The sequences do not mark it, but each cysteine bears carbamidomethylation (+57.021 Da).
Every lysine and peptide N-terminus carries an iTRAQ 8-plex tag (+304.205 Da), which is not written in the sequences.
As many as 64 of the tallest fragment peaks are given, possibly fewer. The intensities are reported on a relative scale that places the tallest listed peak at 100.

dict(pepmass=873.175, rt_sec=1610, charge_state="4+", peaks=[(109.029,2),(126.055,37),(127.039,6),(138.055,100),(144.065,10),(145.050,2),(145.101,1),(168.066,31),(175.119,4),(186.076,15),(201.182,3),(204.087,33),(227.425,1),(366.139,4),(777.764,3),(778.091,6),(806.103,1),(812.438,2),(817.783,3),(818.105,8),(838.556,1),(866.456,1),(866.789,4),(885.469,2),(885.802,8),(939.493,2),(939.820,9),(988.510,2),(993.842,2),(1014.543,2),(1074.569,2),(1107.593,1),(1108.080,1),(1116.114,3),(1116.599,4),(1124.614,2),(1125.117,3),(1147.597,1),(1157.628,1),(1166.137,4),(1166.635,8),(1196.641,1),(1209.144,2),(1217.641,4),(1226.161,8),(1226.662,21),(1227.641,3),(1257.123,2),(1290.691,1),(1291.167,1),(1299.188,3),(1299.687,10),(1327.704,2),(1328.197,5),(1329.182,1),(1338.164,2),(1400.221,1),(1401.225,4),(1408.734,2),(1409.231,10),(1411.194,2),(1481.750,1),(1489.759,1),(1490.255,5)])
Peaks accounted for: no assignments
Rank 1: not identified
Observed mass: 3488.671 Da

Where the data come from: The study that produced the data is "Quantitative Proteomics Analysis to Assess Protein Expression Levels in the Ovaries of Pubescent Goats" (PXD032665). Sample from Capra hircus. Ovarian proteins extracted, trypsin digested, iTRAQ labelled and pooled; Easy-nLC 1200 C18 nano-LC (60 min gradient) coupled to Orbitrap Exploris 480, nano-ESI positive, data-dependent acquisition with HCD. Sample conditions: strain: Anhui white goat; material: ovary; itraq mix: prepubertal and pubertal ovaries. Protease: trypsin.